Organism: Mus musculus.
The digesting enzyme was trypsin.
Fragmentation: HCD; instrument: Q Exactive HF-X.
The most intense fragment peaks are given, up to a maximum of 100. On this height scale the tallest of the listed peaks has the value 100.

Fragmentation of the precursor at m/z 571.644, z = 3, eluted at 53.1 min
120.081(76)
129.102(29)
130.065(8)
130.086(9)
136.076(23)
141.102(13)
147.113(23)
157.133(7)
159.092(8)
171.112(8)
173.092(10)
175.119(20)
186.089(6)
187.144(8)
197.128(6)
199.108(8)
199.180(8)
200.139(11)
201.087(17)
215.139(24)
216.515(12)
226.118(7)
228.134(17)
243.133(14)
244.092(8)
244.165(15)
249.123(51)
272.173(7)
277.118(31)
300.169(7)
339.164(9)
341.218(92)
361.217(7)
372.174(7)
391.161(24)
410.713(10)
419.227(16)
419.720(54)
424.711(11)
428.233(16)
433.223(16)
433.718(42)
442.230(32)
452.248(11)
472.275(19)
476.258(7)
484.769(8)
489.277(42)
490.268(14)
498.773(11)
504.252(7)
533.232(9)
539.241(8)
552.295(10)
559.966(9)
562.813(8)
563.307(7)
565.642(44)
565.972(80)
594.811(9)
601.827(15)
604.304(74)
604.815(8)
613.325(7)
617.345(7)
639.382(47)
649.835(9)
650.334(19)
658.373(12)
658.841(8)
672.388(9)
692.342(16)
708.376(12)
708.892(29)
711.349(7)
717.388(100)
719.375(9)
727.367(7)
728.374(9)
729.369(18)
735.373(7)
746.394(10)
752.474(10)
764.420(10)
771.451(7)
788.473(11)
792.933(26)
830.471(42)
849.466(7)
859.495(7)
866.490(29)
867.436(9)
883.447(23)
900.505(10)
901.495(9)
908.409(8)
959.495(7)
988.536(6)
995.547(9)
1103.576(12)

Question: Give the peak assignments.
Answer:
- y1, 175.119
- y3, 361.217
- y4, 489.277
- y5, 604.304
- y6, 717.388
- y7, 830.471
- y13^2, 764.420
- y14^2, 792.933
- b2, 186.089
- b7, 746.394
- b8, 883.447
- b8^2, 442.230
- b9^2, 498.773
- b4-17, 339.164
- b7-17, 729.369
- b8-18^2, 433.223
- b8-17^2, 433.718
- parent-18^3, 565.642
- parent-17^3, 565.972
- GGL internal, 228.134
- immonium F, 120.081

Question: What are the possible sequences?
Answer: QGGLRFSHLLDQVSR
Match confidence: high, 99%

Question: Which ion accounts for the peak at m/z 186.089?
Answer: The ion at m/z 186.089 is b2, corresponding to the first 2 residues (QG), charge 1+.

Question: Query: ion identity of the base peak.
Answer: m/z 717.388 is identified as y6, representing the last 6 residues (LDQVSR), charge 1+.

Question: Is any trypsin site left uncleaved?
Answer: Yes, 1; the enzyme did not cut after R5.